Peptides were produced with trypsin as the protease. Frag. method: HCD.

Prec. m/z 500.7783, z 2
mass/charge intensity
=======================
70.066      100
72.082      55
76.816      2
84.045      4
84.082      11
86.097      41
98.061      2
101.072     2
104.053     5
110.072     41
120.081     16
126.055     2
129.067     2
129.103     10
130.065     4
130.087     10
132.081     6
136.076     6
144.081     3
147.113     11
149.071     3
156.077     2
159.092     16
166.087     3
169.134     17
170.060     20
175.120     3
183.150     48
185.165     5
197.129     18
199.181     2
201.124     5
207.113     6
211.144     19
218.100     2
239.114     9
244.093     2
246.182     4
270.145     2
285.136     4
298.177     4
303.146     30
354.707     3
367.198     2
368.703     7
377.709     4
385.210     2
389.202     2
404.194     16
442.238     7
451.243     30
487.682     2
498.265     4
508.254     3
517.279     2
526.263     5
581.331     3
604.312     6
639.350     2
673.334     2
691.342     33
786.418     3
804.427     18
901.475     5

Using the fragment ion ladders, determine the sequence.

A neutral mass of 999.542 Da follows from the precursor at m/z 500.7783 with charge 2+.

y series, read from the C-terminus, beginning at water plus a proton (19.018):
y1 166.087: +147.069 = F
y2 303.146: +137.059 = H
y3 404.194: +101.048 = T
y4 517.279: +113.085 = L/I
y5 604.312: +87.033 = S
y6 691.342: +87.030 = S
y7 804.427: +113.085 = L/I
y8 901.475: +97.048 = P
What is left from the last y ion to MH+: 99.07 = V

It matches VPLSSITHF, which is 999.539 Da by calculation. The masses do not tell L from I, so that choice is not read from the ladders.

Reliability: secure
Fragment ions: immonium P at 70.07, immonium V at 72.08, immonium L/I at 86.10, immonium H at 110.07, immonium F at 120.08, y1 at 166.09, a2 at 169.13, internal-PL-CO at 183.15, b2 at 197.13, internal-LS at 201.12, internal-PL at 211.14, internal-TH at 239.11, y2-H2O at 285.14, internal-PLS at 298.18, y2 at 303.15, internal-PLSS at 385.21, internal-SSIT at 389.20, y3 at 404.19, y8-H2O^2 at 442.24, y8^2 at 451.24, y4 at 517.28, y5 at 604.31, y6-H2O at 673.33, y6 at 691.34, y7-H2O at 786.42, y7 at 804.43, y8 at 901.48